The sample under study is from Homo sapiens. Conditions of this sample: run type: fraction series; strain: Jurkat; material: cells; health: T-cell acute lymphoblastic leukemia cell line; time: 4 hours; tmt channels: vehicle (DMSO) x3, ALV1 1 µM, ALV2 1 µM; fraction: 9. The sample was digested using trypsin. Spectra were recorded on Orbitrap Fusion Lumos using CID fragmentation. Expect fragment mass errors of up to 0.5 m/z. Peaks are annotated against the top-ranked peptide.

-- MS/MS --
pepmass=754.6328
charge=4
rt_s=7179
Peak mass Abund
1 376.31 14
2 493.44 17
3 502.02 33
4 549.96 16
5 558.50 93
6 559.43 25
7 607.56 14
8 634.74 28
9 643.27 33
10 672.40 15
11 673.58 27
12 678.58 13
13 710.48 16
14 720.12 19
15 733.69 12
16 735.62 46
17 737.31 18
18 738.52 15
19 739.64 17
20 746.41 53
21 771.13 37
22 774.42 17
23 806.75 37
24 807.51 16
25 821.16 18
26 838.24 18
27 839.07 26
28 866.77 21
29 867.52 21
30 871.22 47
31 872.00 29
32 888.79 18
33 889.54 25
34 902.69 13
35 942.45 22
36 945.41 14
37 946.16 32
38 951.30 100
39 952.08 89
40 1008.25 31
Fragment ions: y1 +K(+229.16) = 376.31 | y7^2 = 493.44 | y12^2 = 735.62 | y13^2 +A = 771.13 | y14^2 +A = 806.75 | y15^2 +E = 871.22 | y16^2 +C(+57.02) = 951.30 | y16^3 = 634.74 | y17^3 +L = 672.40 | y18^3 +N = 710.48 | b5 = 673.58 | b7 +TN = 888.79 | b16^2 = 902.69
Proposed peptide: (+229.16)-MVAAATNNLC(+57.02)EAAN(+0.98)AAVQGHASQEK(+229.16) 0.70; or (+229.16)-MVAAATNNLC(+57.02)EAANAAVQ(+0.98)GHASQEK(+229.16) 0.15; or (+229.16)-MVAAATNNLC(+57.02)EAANAAVQGHASQ(+0.98)EK(+229.16) 0.05
Same sequence; the site is what is uncertain.
Source protein: Talin-1 (TLN1, Q9Y490)
Location: 2399-2423
Measured neutral mass: 3014.502 Da